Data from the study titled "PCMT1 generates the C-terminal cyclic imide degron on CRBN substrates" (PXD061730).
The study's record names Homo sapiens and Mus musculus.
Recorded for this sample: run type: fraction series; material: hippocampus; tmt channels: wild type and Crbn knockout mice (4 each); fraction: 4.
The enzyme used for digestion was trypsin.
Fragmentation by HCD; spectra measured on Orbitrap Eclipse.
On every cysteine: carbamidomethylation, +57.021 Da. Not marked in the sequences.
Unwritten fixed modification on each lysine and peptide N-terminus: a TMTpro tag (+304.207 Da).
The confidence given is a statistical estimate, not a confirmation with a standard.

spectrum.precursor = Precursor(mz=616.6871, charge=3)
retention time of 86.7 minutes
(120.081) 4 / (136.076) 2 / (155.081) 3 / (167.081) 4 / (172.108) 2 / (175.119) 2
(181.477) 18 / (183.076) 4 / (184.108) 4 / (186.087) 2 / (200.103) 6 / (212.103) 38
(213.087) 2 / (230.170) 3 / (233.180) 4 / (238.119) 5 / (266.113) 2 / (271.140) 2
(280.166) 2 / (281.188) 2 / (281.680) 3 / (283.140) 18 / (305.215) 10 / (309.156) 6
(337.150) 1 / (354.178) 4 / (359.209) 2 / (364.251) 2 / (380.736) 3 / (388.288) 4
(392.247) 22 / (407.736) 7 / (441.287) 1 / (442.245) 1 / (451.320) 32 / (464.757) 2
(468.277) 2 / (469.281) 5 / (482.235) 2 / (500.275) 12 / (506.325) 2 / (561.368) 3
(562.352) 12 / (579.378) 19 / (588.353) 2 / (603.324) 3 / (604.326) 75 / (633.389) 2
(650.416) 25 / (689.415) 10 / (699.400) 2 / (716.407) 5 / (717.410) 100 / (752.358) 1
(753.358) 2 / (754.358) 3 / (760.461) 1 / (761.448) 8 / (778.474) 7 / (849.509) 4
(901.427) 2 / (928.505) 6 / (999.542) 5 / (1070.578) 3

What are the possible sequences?
SPDLPNAAQAQK (99%)

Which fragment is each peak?
y1: 451.320
y2: 579.378
y3: 650.416
y4: 778.474
y5: 849.509
b1: 392.247
b3: 604.326
b4: 717.410
b6: 928.505
b7: 999.542
b8: 1070.578
y2-H2O: 561.368
y2-NH3: 562.352
y2-NH3++: 281.680
y3-NH3: 633.389
y4-H2O: 760.461
y4-NH3: 761.448
b4-H2O: 699.400
a1: 364.251
a4: 689.415
internal AQ-CO: 172.108
internal PN-CO: 184.108
internal NA: 186.087
internal AQ: 200.103
internal PN: 212.103
internal PD: 213.087
internal AAQ: 271.140
internal PNA: 283.140
internal PNAA: 354.178
internal PNAAQ: 482.235
intact tag: 305.215

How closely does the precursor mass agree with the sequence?
The mass error is -0.2 ppm, as the calculated m/z is 616.6872.